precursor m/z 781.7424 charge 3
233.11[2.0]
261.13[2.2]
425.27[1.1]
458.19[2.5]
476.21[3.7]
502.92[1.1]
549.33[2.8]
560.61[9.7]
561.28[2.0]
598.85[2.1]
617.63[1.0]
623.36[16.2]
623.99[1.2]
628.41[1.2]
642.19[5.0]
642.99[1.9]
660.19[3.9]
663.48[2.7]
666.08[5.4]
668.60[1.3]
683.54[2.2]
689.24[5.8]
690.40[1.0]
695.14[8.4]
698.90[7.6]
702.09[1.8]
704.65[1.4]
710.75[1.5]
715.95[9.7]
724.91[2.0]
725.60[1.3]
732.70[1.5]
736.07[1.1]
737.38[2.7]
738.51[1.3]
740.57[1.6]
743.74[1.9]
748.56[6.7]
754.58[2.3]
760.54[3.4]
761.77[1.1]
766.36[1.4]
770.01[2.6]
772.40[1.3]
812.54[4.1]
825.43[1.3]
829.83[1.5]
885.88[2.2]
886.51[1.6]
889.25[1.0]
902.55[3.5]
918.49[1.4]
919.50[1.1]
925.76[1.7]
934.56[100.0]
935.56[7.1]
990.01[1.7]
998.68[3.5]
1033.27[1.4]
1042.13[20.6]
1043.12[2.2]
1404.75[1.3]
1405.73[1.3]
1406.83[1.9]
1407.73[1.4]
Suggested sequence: FLSQPFQVAEVFTGHM[+15.9949]GK[+304.2071] (0.98)
Mods: oxidation on M16 and a TMTpro tag on K18; Formula: C102[13C]7H164N24[15N]2O29S; Monoisotopic mass: 2342.2054 Da; Explained intensity: 63%; Bonds covered: 10 of 17; Protein match: ATP synthase F(1) complex subunit beta, mitochondrial (ATP5F1B, P06576); Protein positions: 463-480; Taxon: Homo sapiens; Stretches of unproven order: F1-L2, F12-K18
Explained peaks: 261.13 is b2, 458.19 is b4-H2O, 476.21 is b4, 549.33 is y7^2, 598.85 is y8^2, 623.36 is y14^3, 663.48 is y9^2, 666.08 is y15^3, 695.14 is y16^3, 698.90 is y10^2, 748.56 is y11^2, 812.54 is y12^2, 885.88 is y13^2, 934.56 is y14^2, 998.68 is y15^2, 1042.13 is y16^2

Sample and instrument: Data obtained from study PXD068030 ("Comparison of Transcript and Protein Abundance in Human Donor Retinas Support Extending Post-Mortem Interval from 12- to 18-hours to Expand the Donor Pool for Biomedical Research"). In terms of species, the sample is from Homo sapiens. The digestion used trypsin. For these measurements the instrument was Orbitrap Eclipse and fragmentation was done by CID. Fragments were measured at unit resolution, so match them within 0.5 m/z.